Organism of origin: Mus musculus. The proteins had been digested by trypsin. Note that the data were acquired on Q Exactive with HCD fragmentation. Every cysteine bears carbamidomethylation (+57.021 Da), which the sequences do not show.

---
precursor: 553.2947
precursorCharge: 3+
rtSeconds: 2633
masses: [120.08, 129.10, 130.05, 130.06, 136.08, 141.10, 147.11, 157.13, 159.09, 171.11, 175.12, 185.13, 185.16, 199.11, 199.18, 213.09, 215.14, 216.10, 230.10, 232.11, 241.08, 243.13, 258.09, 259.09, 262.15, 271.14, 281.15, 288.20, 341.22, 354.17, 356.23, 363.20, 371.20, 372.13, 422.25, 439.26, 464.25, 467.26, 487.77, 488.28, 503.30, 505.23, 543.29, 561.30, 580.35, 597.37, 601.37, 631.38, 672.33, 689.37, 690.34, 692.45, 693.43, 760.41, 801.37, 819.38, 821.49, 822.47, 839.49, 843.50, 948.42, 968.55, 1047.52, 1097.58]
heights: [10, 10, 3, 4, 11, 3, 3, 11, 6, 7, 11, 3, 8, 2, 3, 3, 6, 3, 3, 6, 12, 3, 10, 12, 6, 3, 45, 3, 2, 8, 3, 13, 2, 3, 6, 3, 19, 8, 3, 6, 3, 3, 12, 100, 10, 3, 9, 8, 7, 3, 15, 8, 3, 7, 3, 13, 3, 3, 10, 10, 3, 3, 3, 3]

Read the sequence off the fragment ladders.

The precursor m/z of 553.2947 at charge 3+ translates to a neutral mass of 1656.862 Da.

Stepping through the y ions from the C-terminus, beginning from water plus a proton (19.018):
y1 175.12: +156.10 = R
y2 262.15: +87.03 = S
y3 363.20: +101.05 = T
y4 464.25: +101.05 = T
y5 561.30: +97.05 = P
y6 690.34: +129.04 = E
y7 819.38: +129.04 = E
y8 948.42: +129.04 = E
Last y -> MH+ (whole peptide): 709.45 = a stretch of undetermined residues

b series, N-terminal end first, starting from the mass of a proton (1.007):
b 371.20: +370.19 = a stretch of undetermined residues
b 597.37: +226.17 = maybe L/I + L/I
b 839.49: +242.12 = a gap consistent with E + L/I, or K + N, or N + Q
b 1097.58: +258.09 = maybe E + E

Across the two ladders, b 597.37 to the complement of y 948.42: 113.09 = L/I

What the steps support is [370.19 Da][226.17 Da]LEEEPTTSR; they leave the rest open. Each L may be isoleucine.

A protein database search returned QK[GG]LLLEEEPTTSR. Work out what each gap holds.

Gap 370.19 -> QK[GG] (370.196)
Gap 226.17 -> LL (226.168)
The peptide's calculated mass is 1656.868 Da.

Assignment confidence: 99%
Peak assignments: 171.11 (int PT-CO) | 175.12 (y1) | 199.11 (int PT) | 215.14 (int LE-CO) | 241.08 (int EE-H2O) | 243.13 (int LE) | 259.09 (int EE) | 262.15 (y2) | 281.15 (y5 2+) | 354.17 (b2-NH3) | 356.23 (int K[GG]L) | 363.20 (y3) | 371.20 (b2) | 464.25 (y4) | 467.26 (b3-NH3) | 543.29 (y5-H2O) | 561.30 (y5) | 580.35 (b4-NH3) | 597.37 (b4) | 672.33 (y6-H2O) | 690.34 (y6) | 692.45 (b5-H2O) | 693.43 (b5-NH3) | 801.37 (y7-H2O) | 819.38 (y7) | 821.49 (b6-H2O) | 822.47 (b6-NH3) | 839.49 (b6) | 948.42 (y8) | 1097.58 (b8)